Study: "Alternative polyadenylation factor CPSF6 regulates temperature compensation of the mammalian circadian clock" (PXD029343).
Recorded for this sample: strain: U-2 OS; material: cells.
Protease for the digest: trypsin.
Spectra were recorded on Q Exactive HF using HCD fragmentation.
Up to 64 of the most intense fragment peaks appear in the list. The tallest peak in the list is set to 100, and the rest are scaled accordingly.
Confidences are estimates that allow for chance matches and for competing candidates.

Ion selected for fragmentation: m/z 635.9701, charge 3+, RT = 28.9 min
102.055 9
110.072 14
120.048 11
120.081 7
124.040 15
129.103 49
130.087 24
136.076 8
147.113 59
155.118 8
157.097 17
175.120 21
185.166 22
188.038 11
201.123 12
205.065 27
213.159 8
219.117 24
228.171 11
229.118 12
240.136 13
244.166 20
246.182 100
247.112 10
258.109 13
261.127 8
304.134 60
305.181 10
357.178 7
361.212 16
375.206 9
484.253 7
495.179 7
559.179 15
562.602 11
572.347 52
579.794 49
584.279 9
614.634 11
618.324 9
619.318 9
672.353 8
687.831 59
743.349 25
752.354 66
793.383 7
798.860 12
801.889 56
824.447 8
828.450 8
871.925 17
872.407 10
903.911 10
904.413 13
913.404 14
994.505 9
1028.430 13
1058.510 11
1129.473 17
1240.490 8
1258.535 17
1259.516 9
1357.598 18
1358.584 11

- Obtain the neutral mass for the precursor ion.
  It is 1904.888 Da, since (m/z − 1.00728) × 3 gives that value.

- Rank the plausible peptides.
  {"VGM(ox)VETN(deam)SQDRPVDDVK": "98%"}

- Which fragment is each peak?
  imm(E): 102.055
a(2): 129.103
y(1)-17: 130.087
y(1): 147.113
b(2): 157.097
VE-28 internal: 201.123
GM(ox) internal: 205.065
M(ox)V-28 internal: 219.117
y(2)-18: 228.171
VE internal: 229.118
b(3)-64: 240.136
y(2): 246.182
M(ox)V internal: 247.112
b(3): 304.134
y(3): 361.212
y(10)^2+: 579.794
p-64^3+: 614.634
y(6): 672.353
y(12)^2+: 687.831
y(13)-18^2+: 743.349
y(13)^2+: 752.354
y(14)-17^2+: 793.383
y(14)^2+: 801.889
y(7): 828.450
y(16)^2+: 903.911
y(16)^2+ M+1: 904.413

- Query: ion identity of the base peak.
  At m/z 246.182 the ion is y(2), which denotes the last 2 residues (VK), charge 1+.

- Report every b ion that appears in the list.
  b2 and b3.

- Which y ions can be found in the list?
  y1, y2, y3, y6, y7, y10, y12, y13, y14 and y16.